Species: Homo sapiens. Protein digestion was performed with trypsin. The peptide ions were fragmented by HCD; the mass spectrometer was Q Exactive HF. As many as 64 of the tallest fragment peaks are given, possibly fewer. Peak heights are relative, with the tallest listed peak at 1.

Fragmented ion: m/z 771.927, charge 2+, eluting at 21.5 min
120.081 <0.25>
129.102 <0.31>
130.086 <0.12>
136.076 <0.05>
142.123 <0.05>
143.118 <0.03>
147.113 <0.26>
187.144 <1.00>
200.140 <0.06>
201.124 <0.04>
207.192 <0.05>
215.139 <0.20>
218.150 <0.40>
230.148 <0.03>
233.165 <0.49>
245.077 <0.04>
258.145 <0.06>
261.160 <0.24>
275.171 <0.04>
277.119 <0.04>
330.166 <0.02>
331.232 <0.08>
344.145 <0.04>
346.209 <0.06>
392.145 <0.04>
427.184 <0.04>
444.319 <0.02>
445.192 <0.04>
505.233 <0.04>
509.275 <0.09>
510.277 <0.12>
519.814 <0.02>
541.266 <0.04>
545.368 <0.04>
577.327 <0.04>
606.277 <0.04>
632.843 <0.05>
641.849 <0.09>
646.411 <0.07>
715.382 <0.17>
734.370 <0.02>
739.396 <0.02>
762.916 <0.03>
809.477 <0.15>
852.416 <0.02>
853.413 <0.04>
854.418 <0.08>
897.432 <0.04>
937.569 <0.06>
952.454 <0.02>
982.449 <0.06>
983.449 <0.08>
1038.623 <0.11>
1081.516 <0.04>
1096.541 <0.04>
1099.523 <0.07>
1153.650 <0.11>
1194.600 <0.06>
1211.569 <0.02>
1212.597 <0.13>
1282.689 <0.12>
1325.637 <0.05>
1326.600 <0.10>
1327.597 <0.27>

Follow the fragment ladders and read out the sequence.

Charge 2+ and m/z 771.927 put the neutral mass of the precursor at 1541.839 Da.

y-ion series, C-terminus onward, starting at 19.018 (water plus a proton):
y1 147.113: +128.095 = K
y2 218.150: +71.037 = A
y3 331.232: +113.082 = L/I
y4 444.319: +113.087 = L/I
y5 545.368: +101.049 = T
y6 646.411: +101.043 = T
y7 809.477: +163.066 = Y
y8 937.569: +128.092 = K
y9 1038.623: +101.054 = T
y10 1153.650: +115.027 = D
y11 1282.689: +129.039 = E
From the end of the y ladder to the whole peptide (MH+): 260.16 = a gap consistent with F + L/I

With a proton (1.007) as the starting point, the b ladder from the N-terminus reads:
b2 261.160: +260.153 = a gap consistent with F + L/I
b4 505.233: +244.073 = a gap consistent with D + E, or M(+15.99) + P
b5 606.277: +101.044 = T
b6 734.370: +128.093 = K
b7 897.432: +163.062 = Y
b9 1099.523: +202.091 = a gap consistent with A + M, or T + T
b10 1212.597: +113.074 = L/I
Taking water and the last b ion from MH+ leaves 312.24 = residues not identified by this step

Reading, N- to C-terminus: [260.153 Da]EDTKYTTLLAK (unresolved stretches are given as masses). Leu and Ile weigh the same, so both are written L.

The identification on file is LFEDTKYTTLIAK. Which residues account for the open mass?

LF accounts for the 260.153 gap (calc. 260.152).
The peptide's calculated mass is 1541.834 Da.

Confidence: 0.99
Explained peaks: 120.08 imm F; 129.10 y1-H2O+; 130.09 y1-NH3+; 136.08 imm Y; 147.11 y1+; 187.14 int. TL-CO; 200.14 y2-H2O+; 201.12 y2-NH3+; 215.14 int. TL; 218.15 y2+; 230.15 int. TK; 233.17 a2+; 245.08 int. ED; 261.16 b2+; 277.12 int. FE; 331.23 y3+; 392.15 int. FED; 444.32 y4+; 505.23 b4+; 519.81 y9++; 541.27 b9-H2O++; 545.37 y5+; 577.33 y10++; 606.28 b5+; 632.84 y11-H2O++; 641.85 y11++; 646.41 y6+; 715.38 y12++; 734.37 b6+; 762.92 precursor-H2O++; 809.48 y7+; 897.43 b7+; 937.57 y8+; 1038.62 y9+; 1081.52 b9-H2O+; 1099.52 b9+; 1153.65 y10+; 1194.60 b10-H2O+; 1212.60 b10+; 1282.69 y11+